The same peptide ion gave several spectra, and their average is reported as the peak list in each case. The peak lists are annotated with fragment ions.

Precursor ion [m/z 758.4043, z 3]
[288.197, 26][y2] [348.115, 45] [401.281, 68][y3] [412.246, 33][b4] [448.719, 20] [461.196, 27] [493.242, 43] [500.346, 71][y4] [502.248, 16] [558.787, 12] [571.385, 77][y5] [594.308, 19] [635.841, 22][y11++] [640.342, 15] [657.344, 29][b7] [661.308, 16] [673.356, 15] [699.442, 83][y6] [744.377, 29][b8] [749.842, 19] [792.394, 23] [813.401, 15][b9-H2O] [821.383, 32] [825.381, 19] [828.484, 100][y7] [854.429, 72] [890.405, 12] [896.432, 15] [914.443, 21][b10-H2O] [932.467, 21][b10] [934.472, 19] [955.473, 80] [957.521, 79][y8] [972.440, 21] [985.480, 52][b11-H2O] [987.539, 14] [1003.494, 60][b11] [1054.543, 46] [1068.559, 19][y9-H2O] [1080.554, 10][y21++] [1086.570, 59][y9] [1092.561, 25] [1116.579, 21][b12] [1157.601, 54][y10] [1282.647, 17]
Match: LGQISSASSTALAEEEQAVLIR (confidence 0.99)
Explained intensity: 60%

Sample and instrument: The sample comes from Zea mays. Dissociation method: CID.